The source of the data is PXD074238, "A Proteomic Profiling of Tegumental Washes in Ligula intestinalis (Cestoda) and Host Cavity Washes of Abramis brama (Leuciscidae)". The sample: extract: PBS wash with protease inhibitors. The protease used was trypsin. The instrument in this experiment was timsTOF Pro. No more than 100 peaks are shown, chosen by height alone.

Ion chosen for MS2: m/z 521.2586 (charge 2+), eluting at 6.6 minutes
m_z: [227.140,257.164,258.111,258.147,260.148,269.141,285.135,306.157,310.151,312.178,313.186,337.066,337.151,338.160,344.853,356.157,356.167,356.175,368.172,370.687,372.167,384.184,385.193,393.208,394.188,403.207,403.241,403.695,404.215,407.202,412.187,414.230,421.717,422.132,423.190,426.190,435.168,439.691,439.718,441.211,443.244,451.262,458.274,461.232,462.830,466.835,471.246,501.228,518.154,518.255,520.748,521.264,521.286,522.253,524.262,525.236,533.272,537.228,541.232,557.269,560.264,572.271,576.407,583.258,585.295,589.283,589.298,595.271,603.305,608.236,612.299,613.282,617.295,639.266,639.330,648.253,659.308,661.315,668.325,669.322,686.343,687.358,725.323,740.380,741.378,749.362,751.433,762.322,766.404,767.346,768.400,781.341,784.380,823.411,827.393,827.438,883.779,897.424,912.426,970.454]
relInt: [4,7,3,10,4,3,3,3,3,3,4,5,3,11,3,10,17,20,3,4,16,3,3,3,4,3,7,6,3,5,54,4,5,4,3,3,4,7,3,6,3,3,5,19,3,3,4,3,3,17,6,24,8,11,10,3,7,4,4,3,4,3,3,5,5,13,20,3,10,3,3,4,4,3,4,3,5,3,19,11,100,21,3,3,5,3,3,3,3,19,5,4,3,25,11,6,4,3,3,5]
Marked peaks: y3+ +EQK = 404.215, y4+ +G = 461.232, y5+ +G = 518.255, y6+ +A = 589.298, y7+ +P = 686.343, y8+ +H = 823.411, b3+ +AFH = 356.175, b5+ +PA = 524.262, b8+ +GGE = 767.346, b8++ = 384.184, y2-H2O+ = 257.164, y2-NH3+ = 258.147, y5-NH3+ = 501.228, y6-NH3+ = 572.271, y7-H2O+ = 668.325, y8-H2O++ = 403.207, y8-NH3++ = 403.695, b3-H2O+ = 338.160, b9-NH3++ = 439.691, precursor++ = 521.264, internal-EQ = 258.111, internal-FH = 285.135, internal-HPA = 306.157
Leading candidate: AFHPAGGEQK
How sure: 0.99
Also possible: -
Calculated mass: 1040.5039 Da; Mass error: -1.2 ppm; Intensity explained: 44%; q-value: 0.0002; Observed mass: 1040.503 Da; Order taken from the database: A1-F2, Q9-K10